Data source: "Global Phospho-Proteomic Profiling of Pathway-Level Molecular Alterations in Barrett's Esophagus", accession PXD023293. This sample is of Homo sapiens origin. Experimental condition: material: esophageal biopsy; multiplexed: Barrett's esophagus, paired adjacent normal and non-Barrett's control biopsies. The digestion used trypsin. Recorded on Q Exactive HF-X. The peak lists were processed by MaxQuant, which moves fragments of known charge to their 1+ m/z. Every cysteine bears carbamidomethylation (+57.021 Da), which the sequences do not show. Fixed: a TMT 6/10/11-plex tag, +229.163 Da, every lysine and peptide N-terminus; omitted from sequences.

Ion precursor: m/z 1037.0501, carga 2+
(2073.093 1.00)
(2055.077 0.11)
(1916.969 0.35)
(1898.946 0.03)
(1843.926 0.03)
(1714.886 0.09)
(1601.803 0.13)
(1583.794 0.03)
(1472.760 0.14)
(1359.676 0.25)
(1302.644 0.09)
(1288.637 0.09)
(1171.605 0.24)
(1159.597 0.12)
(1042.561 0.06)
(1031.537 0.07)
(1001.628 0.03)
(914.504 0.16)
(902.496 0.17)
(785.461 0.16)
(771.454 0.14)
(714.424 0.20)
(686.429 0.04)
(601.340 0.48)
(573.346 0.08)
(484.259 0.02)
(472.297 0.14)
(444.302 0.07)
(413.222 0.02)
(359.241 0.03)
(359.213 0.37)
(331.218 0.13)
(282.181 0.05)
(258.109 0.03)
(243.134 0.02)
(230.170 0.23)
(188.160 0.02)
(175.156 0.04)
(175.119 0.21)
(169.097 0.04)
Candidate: EIEIAEQEMPALMALR
Estimated confidence: 0.99
Monoisotopic mass: 2072.0849 Da | Share of listed intensity explained: 87% | Bonds covered: 11 of 15 | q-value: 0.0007 | Protein: Adenosylhomocysteinase 3 (AHCYL2, Q96HN2) | Species: Homo sapiens | Order taken from the database: P10-M13, A14-L15
Interpreted peaks: PA internal = 169.097 | y1 = 175.119 | tag ion = 230.170 | IE internal = 243.134 | EQ internal = 258.109 | PAL internal = 282.181 | a1 = 331.218 | b1 = 359.213 | y3 = 359.241 | MPAL internal = 413.222 | a2 = 444.302 | b2 = 472.297 | PALMA internal = 484.259 | a3 = 573.346 | b3 = 601.340 | a4 = 686.429 | b4 = 714.424 | y7 = 771.454 | b5 = 785.461 | y8 = 902.496 | b6 = 914.504 | y9 = 1031.537 | b7 = 1042.561 | y10 = 1159.597 | b8 = 1171.605 | y11 = 1288.637 | b9 = 1302.644 | y12 = 1359.676 | y13 = 1472.760 | y14 = 1601.803 | p = 2073.093